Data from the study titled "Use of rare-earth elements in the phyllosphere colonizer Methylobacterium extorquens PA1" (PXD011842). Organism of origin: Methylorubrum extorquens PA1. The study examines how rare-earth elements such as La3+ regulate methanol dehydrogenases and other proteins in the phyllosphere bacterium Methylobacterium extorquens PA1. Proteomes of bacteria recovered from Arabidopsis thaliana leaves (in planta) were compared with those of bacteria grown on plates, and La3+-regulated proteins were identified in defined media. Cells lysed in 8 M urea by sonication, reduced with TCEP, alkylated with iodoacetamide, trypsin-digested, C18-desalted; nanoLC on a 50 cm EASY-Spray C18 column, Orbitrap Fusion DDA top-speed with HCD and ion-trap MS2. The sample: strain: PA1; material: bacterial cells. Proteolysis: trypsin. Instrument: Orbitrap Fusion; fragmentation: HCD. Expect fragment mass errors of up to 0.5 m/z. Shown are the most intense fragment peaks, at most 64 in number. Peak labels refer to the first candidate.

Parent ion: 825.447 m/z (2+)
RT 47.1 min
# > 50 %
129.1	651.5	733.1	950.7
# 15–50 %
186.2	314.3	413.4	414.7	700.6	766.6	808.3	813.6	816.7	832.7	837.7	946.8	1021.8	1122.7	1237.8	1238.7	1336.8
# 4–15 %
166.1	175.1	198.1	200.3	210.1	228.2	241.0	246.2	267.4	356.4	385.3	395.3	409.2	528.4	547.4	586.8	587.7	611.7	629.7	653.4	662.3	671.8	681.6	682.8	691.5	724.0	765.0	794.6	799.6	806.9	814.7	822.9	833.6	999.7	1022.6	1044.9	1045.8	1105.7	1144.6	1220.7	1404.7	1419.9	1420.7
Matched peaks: {"y1": 175.1, "y5": 651.5, "y6": 766.6, "y7": 837.7, "y8": 950.7, "y9": 1021.8, "y10": 1122.7, "y11": 1237.8, "y12": 1336.8, "y13^2": 733.1, "b2": 186.2, "b3": 314.3, "b4": 413.4, "b5": 528.4, "b6": 629.7, "b7": 700.6, "b8": 813.6, "b10": 999.7, "y10-NH3": 1105.7, "y11-NH3": 1220.7, "y13-H2O^2": 724.0, "b4-H2O": 395.3, "precursor-H2O^2": 816.7, "b8 iso1": 814.7, "y9 iso1": 1022.6, "y11 iso1": 1238.7}
Best candidate: GKKVDTALADLEFSR
Probability correct: 0.99
Modified residues: none
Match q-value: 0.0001
Source protein: Large ribosomal subunit protein uL22 (rplV, A9W4Q6)
Order taken from the database: G1-K2, L11-S14